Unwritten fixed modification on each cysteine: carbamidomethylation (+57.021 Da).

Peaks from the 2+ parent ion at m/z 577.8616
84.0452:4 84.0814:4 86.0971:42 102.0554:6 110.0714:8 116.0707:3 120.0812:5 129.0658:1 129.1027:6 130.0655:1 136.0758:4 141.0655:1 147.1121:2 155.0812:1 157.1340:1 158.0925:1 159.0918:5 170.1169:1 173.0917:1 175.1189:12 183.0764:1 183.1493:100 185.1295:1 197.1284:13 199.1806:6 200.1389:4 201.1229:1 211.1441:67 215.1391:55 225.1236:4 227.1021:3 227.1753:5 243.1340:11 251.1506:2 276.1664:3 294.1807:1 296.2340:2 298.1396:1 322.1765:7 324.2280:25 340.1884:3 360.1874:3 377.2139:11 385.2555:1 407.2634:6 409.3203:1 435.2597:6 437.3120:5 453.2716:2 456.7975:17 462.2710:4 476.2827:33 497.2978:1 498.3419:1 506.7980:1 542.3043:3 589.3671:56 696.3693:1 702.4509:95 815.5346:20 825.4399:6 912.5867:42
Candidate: ELPIIIVTTR (confidence 99%)
PTMs: none; Calculated monoisotopic mass: 1153.7071 Da; Error: +1.4 ppm; Share of listed intensity explained: 87%; Bonds covered: 8 of 9; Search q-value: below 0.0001; Source protein: Chemotaxis protein CheY (MXAN_6965, Q1CWZ3); Position in protein: 76-85; Precursor neutral mass: 1153.709 Da; Residues whose order the peaks leave open: E1-L2
What each peak is: {"175.1189": "y1", "276.1664": "y2", "377.2139": "y3", "476.2827": "y4", "589.3671": "y5", "702.4509": "y6", "815.5346": "y7", "912.5867": "y8", "456.7975": "y8^2", "243.1340": "b2", "340.1884": "b3", "453.2716": "b4", "158.0925": "y1-NH3", "360.1874": "y3-NH3", "225.1236": "b2-H2O", "322.1765": "b3-H2O", "435.2597": "b4-H2O", "102.0554": "a1", "215.1391": "a2", "183.1493": "int(LP-CO)", "199.1806": "int(II-CO)", "201.1229": "int(VT)", "211.1441": "int(LP)", "227.1753": "int(II)", "324.2280": "int(LPI)", "437.3120": "int(LPII)", "84.0452": "E-H2O immonium", "86.0971": "L/I immonium"}

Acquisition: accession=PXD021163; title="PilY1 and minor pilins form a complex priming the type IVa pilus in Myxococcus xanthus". The sample was sourced from Myxococcus xanthus DK 1622. Experimental condition: strain: DK1622 derivative. Proteins were proteolysed with trypsin. Acquisition was done on Q Exactive.